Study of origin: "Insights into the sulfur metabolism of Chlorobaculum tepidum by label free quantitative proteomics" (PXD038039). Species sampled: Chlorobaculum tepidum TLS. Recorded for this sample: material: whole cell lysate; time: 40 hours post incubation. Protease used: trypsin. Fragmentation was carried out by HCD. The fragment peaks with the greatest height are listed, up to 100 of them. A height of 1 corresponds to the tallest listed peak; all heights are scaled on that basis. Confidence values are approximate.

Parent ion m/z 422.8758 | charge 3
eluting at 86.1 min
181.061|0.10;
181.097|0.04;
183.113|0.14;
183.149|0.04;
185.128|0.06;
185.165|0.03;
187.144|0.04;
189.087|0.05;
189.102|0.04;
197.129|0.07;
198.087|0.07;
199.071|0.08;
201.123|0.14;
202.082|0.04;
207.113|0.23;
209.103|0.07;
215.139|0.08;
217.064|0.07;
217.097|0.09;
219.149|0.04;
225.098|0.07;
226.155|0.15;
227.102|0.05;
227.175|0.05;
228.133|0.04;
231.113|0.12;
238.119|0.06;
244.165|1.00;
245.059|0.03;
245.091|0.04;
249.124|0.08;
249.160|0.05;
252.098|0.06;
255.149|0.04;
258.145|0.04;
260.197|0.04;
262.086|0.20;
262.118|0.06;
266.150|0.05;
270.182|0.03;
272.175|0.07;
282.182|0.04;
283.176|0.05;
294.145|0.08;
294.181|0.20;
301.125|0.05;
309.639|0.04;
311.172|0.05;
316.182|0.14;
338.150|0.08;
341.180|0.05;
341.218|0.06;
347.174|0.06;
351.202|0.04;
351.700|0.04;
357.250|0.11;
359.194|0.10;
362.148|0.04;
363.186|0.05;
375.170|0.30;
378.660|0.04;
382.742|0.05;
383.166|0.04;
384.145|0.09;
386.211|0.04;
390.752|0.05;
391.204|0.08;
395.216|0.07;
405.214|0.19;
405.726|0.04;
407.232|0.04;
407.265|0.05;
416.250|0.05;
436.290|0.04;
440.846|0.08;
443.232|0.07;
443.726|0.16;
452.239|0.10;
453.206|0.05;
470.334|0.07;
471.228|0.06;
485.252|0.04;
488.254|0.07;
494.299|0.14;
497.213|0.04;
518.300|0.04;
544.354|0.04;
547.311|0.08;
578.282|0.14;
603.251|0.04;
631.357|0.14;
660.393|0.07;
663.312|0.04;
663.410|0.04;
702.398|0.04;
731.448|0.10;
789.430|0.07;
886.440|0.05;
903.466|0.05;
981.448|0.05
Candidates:
- ESFNSAHSLFK (firm)
PTMs: none
Molecular formula: C57H83N15O18
Mass error: +1.2 ppm
Source protein: Type I restriction enzyme endonuclease subunit (hsdR, Q8KBB1)
Position in protein: 222-232
Order not fixed by the main ion series: E1-F3, F10-K11
Annotation: 189.087 a2 | 199.071 b2-H2O | 294.181 y2 | 316.182 y5(2+) | 351.700 y6(2+) | 386.211 y7-H2O(2+) | 395.216 y7(2+) | 407.265 y3 | 443.232 y8-H2O(2+) | 443.726 y8-NH3(2+) | 452.239 y8(2+) | 494.299 y4 | 631.357 y5 | 702.398 y6 | 789.430 y7 | 886.440 y8-NH3 | 903.466 y8